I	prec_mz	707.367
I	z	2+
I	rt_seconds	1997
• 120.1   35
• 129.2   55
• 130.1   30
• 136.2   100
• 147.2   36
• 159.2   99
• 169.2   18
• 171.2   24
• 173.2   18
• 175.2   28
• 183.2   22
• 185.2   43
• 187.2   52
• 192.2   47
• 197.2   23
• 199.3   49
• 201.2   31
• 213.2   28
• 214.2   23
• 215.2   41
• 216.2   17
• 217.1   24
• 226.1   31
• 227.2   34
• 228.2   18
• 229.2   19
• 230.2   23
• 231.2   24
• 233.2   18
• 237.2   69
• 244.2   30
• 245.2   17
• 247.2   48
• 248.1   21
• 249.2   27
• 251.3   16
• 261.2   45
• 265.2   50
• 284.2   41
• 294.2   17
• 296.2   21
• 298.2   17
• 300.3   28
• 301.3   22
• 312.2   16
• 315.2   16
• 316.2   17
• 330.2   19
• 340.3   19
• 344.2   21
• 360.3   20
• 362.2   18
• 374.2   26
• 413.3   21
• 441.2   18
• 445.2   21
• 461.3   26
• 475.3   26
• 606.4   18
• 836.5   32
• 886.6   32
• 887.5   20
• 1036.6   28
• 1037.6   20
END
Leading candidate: YTITVTEMTLNK (confidence 99%)
PTMs: none
Elemental formula: C62H104N14O21S
Theoretical neutral mass: 1412.7221 Da
Source protein: Sortilin-related receptor (408987, A0A7M7H280)
Residues: 1903-1914
Order not fixed by the main ion series: Y1-T2, T4-V5, T6-E7
Identified fragments: 129.2 [y1-H2O], 147.2 [y1], 237.2 [a2], 247.2 [b2-H2O], 261.2 [y2], 265.2 [b2], 360.3 [b3-H2O], 374.2 [y3], 461.3 [b4-H2O], 475.3 [y4], 606.4 [y5], 836.5 [y7], 1036.6 [y9], 1037.6 [y9 M+1]

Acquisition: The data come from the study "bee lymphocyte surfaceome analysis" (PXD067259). Material from Apis mellifera was analysed. Hemolymph hemocytes pelleted, washed with EDTA-DPBS or EDTA-ABC, cell-surface shaving with trypsin 1 h at 37°C, supernatant further digested 16 h, Omix tip cleanup; nano LC (uPAC column) on Orbitrap Exploris 240, 60 min DDA shotgun. Conditions of this sample: material: hemocytes; extract: cell-surface tryptic shaving peptides. Enzyme: trypsin. Tandem mass spectra were obtained on Orbitrap Exploris 240 by means of HCD fragmentation. Expect fragment mass errors of up to 0.5 m/z.